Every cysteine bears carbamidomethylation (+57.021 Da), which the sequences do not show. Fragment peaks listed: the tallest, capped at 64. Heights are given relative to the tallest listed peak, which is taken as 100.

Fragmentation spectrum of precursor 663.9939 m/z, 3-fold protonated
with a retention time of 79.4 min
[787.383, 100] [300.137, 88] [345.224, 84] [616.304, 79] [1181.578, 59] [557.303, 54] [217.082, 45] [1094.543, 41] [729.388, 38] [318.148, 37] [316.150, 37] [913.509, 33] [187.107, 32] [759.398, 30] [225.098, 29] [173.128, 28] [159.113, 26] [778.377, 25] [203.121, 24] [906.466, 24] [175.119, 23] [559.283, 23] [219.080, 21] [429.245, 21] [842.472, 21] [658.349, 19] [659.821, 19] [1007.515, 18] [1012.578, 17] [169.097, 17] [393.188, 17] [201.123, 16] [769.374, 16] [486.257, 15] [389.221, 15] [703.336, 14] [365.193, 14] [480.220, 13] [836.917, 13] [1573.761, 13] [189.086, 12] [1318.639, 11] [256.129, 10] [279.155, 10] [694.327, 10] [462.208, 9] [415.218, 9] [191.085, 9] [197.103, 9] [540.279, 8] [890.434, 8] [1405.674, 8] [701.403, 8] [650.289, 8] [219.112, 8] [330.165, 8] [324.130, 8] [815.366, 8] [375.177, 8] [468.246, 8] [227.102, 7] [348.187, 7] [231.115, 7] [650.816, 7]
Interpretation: VSMVPASHSSTFTTPDGLR
Estimated probability: 0.99
Not ruled out: none found
Formula: C85H136N24O29S
Calculated monoisotopic mass: 1988.9626 Da
Error: -1.4 ppm
Intensity explained: 64%
Cleavages seen: 14 of 18
Protein: UPF0173 metal-dependent hydrolase SPO2976 (SPO2976, Q5LP74)
Residues: 105-123
Protein's organism: Ruegeria pomeroyi
Neutral mass: 1988.960 Da
Order not shown by the fragments: V1-S2, P5-A6, P15-D16, G17-L18
Identified fragments: y1 175.12 | y3 345.22 | y5 557.30 | y5 2+ 279.16 | y6 658.35 | y7 759.40 | y8 906.47 | y9 1007.52 | y10 1094.54 | y11 1181.58 | y12 1318.64 | y12 2+ 659.82 | y13 1405.67 | y13 2+ 703.34 | y15 1573.76 | y15 2+ 787.38 | y16 2+ 836.92 | b2 187.11 | b3 318.15 | y5-NH3 540.28 | y12-H2O 2+ 650.82 | y13-H2O 2+ 694.33 | y15-H2O 2+ 778.38 | b2-H2O 169.10 | b3-H2O 300.14 | a2 159.11 | int ST 189.09 | int SM-CO 191.09 | int SH-CO 197.10 | int MV-CO 203.12 | int SM 219.08 | int SH 225.10 | int MV 231.12 | int PAS 256.13 | int PASH 393.19 | int PASHS 480.22

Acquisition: The study's record names Alteromonas macleodii and Ruegeria pomeroyi DSS-3. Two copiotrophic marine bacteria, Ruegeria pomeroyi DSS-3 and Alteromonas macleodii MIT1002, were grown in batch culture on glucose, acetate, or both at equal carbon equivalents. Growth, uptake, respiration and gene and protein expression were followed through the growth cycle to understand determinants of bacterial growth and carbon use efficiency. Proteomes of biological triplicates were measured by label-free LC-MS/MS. Sample conditions: strain: DSS-3; material: cells; medium: acetate. The sample was digested using trypsin. Data acquired on Orbitrap Fusion.